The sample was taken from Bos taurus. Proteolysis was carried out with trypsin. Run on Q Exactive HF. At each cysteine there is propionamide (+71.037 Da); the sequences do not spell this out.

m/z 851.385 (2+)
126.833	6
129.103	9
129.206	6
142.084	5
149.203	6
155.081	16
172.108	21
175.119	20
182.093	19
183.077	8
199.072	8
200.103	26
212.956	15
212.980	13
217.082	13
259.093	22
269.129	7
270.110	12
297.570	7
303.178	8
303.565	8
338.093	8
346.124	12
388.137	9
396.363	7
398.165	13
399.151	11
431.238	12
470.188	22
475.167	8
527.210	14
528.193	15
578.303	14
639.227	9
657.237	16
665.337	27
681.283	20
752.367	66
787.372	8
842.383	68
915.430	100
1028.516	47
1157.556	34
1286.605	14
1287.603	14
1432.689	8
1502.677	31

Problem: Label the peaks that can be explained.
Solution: 175.119 y1 +R, 303.178 y2 +Q, 431.238 y3 +Q, 578.303 y4 +F, 665.337 y5 +S, 752.367 y6 +S, 915.430 y7 +Y, 1028.516 y8 +L, 1157.556 y9 +E, 1286.605 y10 +E, 1502.677 y12 +SE, 787.372 y13^2+ +A, 200.103 b2 +QA, 182.093 b2-H2O, 183.077 b2-NH3, 269.129 b3-H2O, 270.110 b3-NH3, 398.165 b4-H2O, 399.151 b4-NH3, 527.210 b5-H2O, 528.193 b5-NH3, 657.237 b6-NH3, 172.108 a2, 842.383 precursor-H2O^2+, 199.072 int(SE-H2O), 217.082 int(SE), 259.093 int(EE), 346.124 int(SEE), 388.137 int(EEE), 475.167 int(SEEE), 1287.603 y10 M+1

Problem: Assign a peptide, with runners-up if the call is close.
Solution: {"QASEEELYSSFQQR": "90%"}

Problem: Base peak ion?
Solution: The peak at m/z 915.430 is assigned to y7, which represents the last 7 residues (YSSFQQR), charge 1+.